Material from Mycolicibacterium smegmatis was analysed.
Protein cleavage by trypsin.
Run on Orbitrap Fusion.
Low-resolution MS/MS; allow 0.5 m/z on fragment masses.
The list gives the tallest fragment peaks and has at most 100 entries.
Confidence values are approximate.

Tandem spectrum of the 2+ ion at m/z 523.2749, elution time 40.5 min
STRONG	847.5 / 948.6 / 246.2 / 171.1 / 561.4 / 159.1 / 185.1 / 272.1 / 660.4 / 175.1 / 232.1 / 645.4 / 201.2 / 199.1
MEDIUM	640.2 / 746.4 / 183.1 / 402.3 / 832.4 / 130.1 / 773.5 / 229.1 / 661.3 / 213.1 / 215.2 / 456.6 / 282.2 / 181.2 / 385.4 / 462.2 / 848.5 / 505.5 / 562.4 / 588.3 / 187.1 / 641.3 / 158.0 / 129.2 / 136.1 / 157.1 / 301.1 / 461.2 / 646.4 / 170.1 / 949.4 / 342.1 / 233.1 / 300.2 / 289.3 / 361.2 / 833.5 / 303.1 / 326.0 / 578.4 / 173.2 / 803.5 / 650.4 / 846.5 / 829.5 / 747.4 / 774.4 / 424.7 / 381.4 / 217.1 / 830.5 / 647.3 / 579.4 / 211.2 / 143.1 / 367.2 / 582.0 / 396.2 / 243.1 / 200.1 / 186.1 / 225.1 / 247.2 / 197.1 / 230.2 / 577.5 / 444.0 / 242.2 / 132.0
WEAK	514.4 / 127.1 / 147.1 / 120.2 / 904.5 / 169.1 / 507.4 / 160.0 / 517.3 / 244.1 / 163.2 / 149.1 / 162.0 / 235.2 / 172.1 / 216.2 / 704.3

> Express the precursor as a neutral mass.
1044.535 Da, i.e. (m/z − 1.00728) × 2.

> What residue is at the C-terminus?
R = arginine.

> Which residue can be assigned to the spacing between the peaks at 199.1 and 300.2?
The spacing of 101.1 matches threonine (T), whose residue mass is 101.0.

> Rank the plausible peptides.
PTTTGWGIGR
Conf.: confident
Also possible: none close

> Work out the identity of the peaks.
157.1 is y(1)-H2O; 159.1 is immonium W; 171.1 is a(2); 175.1 is y(1); 181.2 is b(2)-H2O; 199.1 is b(2); 215.2 is y(2)-NH3; 232.1 is y(2); 272.1 is a(3); 282.2 is b(3)-H2O; 300.2 is b(3); 402.3 is y(4); 514.4 is parent-H2O 2+; 588.3 is y(5); 645.4 is y(6); 646.4 is y(6) isotope; 746.4 is y(7); 747.4 is y(7) isotope; 829.5 is y(8)-H2O; 847.5 is y(8); 848.5 is y(8) isotope; 948.6 is y(9); 949.4 is y(9) isotope